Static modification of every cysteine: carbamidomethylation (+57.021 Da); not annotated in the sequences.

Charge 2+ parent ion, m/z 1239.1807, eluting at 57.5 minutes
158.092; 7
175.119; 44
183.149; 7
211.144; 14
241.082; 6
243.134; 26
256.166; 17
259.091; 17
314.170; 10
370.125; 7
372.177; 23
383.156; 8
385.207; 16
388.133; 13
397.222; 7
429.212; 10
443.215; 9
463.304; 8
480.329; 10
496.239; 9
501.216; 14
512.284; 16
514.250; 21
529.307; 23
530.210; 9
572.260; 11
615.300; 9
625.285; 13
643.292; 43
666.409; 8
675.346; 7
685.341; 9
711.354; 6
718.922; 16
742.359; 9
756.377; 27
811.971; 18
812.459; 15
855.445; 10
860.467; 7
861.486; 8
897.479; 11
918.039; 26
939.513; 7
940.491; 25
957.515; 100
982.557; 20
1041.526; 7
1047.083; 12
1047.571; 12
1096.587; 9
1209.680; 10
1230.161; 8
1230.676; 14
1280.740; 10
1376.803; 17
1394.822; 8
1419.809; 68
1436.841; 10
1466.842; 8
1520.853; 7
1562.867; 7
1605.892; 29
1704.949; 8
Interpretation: AALEEELVWPLLRPPAYPGSLR, secure
PTMs: none
Chemical formula: C116H181N29O31
Monoisotopic mass: 2476.3478 Da
Precursor error: -0.4 ppm
Explained intensity: 85%
Bond coverage: 11 of 21
Stretches of unproven order: A1-L3, P10-R13, P15-Y17, P18-L21
Assignments:
158.092; 7 y1-NH3
175.119; 44 y1
183.149; 7 int. PL-CO
211.144; 14 int. PL
241.082; 6 int. EE-H2O
243.134; 26 int. LE
256.166; 17 b3
259.091; 17 int. EE
314.170; 10 int. ALE
370.125; 7 int. EEE-H2O
372.177; 23 int. LEE
383.156; 8 none
385.207; 16 b4
388.133; 13 int. EEE
397.222; 7 int. WPL
429.212; 10 int. PPAY
443.215; 9 int. ALEE
463.304; 8 none
480.329; 10 int. PLLR
496.239; 9 b5-H2O
501.216; 14 int. LEEE
512.284; 16 y5-NH3
514.250; 21 b5
529.307; 23 y5
530.210; 9 none
572.260; 11 none
615.300; 9 a6
625.285; 13 b6-H2O
643.292; 43 b6
666.409; 8 none
675.346; 7 y6-NH3
685.341; 9 none
711.354; 6 none
718.922; 16 y13^2
742.359; 9 none
756.377; 27 b7
811.971; 18 y14^2
812.459; 15 none
855.445; 10 b8
860.467; 7 y8
861.486; 8 y15^2
897.479; 11 none
918.039; 26 y16^2
939.513; 7 y9-H2O
940.491; 25 y9-NH3
957.515; 100 y9
982.557; 20 y17^2
1041.526; 7 b9
1047.083; 12 y18^2
1047.571; 12 none
1096.587; 9 y10-NH3
1209.680; 10 y11-NH3
1230.161; 8 parent-H2O^2
1230.676; 14 parent-NH3^2
1280.740; 10 none
1376.803; 17 none
1394.822; 8 none
1419.809; 68 y13-NH3
1436.841; 10 y13
1466.842; 8 none
1520.853; 7 b13
1562.867; 7 none
1605.892; 29 y14-NH3
1704.949; 8 y15-NH3

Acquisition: The sample: run type: standard. Peptides were fragmented with HCD. These are synthetic peptides, not a digest.